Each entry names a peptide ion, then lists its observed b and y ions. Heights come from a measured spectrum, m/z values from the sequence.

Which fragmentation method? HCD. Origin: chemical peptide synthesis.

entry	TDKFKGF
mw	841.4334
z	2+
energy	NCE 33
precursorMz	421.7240
m/e | INTENSITY | ion
:--- | :--- | :---
166.0863 | 85 | y1
217.0819 | 38 | b2
223.1077 | 51 | y2
310.6738 | 3 | b5^2
313.6867 | 35 | y5^2
339.1845 | 9 | b6^2
345.1768 | 16 | b3
351.2027 | 100 | y3
371.2001 | 47 | y6^2
492.2453 | 33 | b4
498.2711 | 89 | y4
620.3402 | 5 | b5
626.3661 | 93 | y5
677.3617 | 10 | b6
741.3930 | 42 | y6

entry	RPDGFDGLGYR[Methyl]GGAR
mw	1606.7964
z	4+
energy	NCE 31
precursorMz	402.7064
m/e | INTENSITY | ion
:--- | :--- | :---
175.1190 | 10 | y1
254.1611 | 10 | b2
303.1775 | 1 | y3
344.6561 | 1 | b6^2
347.1932 | 5 | y6^2
360.1990 | 14 | y4
369.1881 | 19 | b3
375.7039 | 100 | y7^2
426.2096 | 50 | b4
432.2459 | 14 | y8^2
460.7567 | 61 | y9^2
518.2701 | 36 | y10^2
573.2780 | 16 | b5
688.3049 | 6 | b6
745.3264 | 14 | b7

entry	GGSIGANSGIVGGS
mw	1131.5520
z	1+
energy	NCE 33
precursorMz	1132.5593
m/e | INTENSITY | ion
:--- | :--- | :---
115.0502 | 3 | b2
163.0713 | 8 | y2
202.0822 | 82 | b3
220.0928 | 8 | y3
315.1663 | 27 | b4
319.1612 | 37 | y4
372.1878 | 100 | b5
432.2453 | 8 | y5
443.2249 | 48 | b6
489.2667 | 3 | y6
557.2678 | 16 | b7
576.2988 | 7 | y7
644.2998 | 23 | b8
690.3417 | 5 | y8
701.3213 | 23 | b9
814.4053 | 18 | b10
913.4738 | 5 | b11

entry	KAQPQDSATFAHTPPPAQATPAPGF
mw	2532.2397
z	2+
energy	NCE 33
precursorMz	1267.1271
m/e | INTENSITY | ion
:--- | :--- | :---
200.1394 | 1 | b2
223.1077 | 2 | y2
320.1605 | 100 | y3
328.1979 | 15 | b3
391.1976 | 7 | y4
425.2507 | 1 | b4
488.2504 | 21 | y5
553.3093 | 1 | b5
589.2980 | 8 | y6
668.3362 | 10 | b6
692.3362 | 1 | b13^2
740.8626 | 1 | b14^2
755.3682 | 1 | b7
788.3937 | 1 | y8
789.3890 | 1 | b15^2
826.4053 | 3 | b8
873.4339 | 2 | b17^2
927.4531 | 3 | b9
937.4632 | 3 | b18^2
972.9818 | 6 | b19^2
1023.5056 | 5 | b20^2
1053.5364 | 9 | y11
1074.5215 | 3 | b10
1107.5505 | 6 | b22^2
1145.5586 | 4 | b11
1150.5891 | 28 | y12
1282.6174 | 6 | b12
1383.6652 | 17 | b13